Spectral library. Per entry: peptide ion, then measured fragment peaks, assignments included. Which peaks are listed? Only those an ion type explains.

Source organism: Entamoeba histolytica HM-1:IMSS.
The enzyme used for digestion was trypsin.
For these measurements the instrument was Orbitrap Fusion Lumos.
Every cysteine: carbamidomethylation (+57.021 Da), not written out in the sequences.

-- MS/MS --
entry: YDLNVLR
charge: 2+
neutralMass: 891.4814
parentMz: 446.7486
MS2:
112.087[1] <Imm-R-NH3>
136.076[100] <Imm-Y>
158.092[2] <y1-NH3>
175.119[16] <y1>
186.124[1] <NV-CO internal>
214.118[1] <NV internal>
228.135[4] <LN internal>
251.103[16] <a2>
270.193[1] <y2-H2O>
271.177[4] <y2-NH3>
279.097[15] <b2>
288.203[6] <y2>
327.203[3] <LNV internal>
343.161[3] <DLN internal>
370.245[2] <y3-NH3>
387.271[9] <y3>
442.230[1] <DLNV internal>
484.287[4] <y4-NH3>
501.314[24] <y4>
597.374[1] <y5-NH3>
614.398[45] <y5>
711.414[1] <y6-H2O>
712.402[3] <y6-NH3>
729.424[42] <y6>
Certainty: very strong, 99%